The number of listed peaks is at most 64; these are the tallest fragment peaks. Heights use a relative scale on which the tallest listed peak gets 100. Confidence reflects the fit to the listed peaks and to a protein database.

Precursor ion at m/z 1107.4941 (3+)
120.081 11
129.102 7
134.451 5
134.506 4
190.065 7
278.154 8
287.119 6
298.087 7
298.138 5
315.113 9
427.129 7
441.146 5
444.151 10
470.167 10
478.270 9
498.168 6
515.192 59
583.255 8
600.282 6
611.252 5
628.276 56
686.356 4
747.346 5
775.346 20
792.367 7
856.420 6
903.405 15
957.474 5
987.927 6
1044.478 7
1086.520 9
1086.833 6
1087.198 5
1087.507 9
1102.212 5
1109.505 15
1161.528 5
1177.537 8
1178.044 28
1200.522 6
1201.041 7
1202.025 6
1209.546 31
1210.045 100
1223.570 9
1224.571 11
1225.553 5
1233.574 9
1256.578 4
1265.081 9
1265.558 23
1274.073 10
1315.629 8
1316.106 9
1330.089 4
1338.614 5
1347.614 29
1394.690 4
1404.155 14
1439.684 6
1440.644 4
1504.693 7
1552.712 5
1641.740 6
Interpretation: (+57.02)-C(+57.02)PEALFQPSFLGM(+15.99)ESC(+57.02)GIHETTYNSIMK, probability 0.60 or (+57.02)-C(+57.02)PEALFQP(+15.99)SFLGMESC(+57.02)GIHETTYNSIMK, probability 0.15
Same sequence; the site is what is uncertain.
Observed mass: 3319.460 Da
Ion assignments (best match): 120.08 = F immonium | 129.10 = y1-H2O | 190.07 = a1 | 278.15 = y2 | 287.12 = a2 | 298.14 = int PEA | 315.11 = b2 | 444.15 = b3 | 478.27 = y4 | 515.19 = b4 | 600.28 = a5 | 628.28 = b5 | 686.36 = int PEALFQ | 747.35 = a6 | 775.35 = b6 | 856.42 = y7 | 903.41 = b7 | 957.47 = y8 | 1086.52 = y9 | 1177.54 = y21-CH4SO²⁺ | 1201.04 = y21-NH3²⁺ | 1209.55 = y21²⁺ | 1223.57 = y10 | 1224.57 = y10 isotope

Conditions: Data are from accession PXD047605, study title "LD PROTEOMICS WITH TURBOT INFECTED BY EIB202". The sample was obtained from Scophthalmus maximus. Experimental condition: material: liver lipid droplets; time: 48 hours post-injection; treatment: PBS injection (control). Proteolytic enzyme: trypsin. Acquired on Q Exactive HF with HCD.